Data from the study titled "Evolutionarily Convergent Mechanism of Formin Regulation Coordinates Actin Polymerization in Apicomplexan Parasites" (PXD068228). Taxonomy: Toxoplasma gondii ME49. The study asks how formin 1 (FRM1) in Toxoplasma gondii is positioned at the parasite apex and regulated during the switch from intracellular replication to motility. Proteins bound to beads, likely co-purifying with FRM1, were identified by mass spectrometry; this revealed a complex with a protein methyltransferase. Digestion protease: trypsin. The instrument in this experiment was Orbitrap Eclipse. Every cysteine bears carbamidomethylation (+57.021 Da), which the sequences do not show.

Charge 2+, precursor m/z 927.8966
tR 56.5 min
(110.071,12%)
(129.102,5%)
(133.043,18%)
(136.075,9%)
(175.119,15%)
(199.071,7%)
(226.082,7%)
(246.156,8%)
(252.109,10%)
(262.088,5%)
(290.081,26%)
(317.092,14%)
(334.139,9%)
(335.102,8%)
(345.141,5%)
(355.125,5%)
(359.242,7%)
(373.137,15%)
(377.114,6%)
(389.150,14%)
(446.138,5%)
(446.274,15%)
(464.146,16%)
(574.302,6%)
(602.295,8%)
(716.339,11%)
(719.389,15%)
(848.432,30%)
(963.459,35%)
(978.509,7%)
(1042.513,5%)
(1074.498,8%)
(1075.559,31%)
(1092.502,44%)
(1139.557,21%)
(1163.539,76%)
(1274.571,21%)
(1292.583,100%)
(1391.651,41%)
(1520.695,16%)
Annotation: 133.043 = immonium C(cam) | 175.119 = y1 | 246.156 = y2 | 262.088 = int. CE-28 | 290.081 = int. CE | 317.092 = b3-18 | 335.102 = b3 | 359.242 = y3 | 377.114 = int. SCE | 389.150 = int. CEV | 446.138 = b4-18 | 446.274 = y4 | 464.146 = b4 | 719.389 = y6 | 848.432 = y7 | 963.459 = y8 | 1074.498 = y9-18 | 1092.502 = y9 | 1163.539 = y10 | 1274.571 = y11-18 | 1292.583 = y11 | 1391.651 = y12 | 1520.695 = y13
Possible identities:
1. SSCEVEAEDECLSLAR [99%]
Molecular formula: C72H119N21O32S2; Precursor error: +0.8 ppm; Intensity explained: 76%; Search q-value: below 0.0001; Protein match: Rhoptry kinase family protein ROP20 (ROP20, A0A125YSX4); Species: Toxoplasma gondii; Precursor neutral mass: 1853.779 Da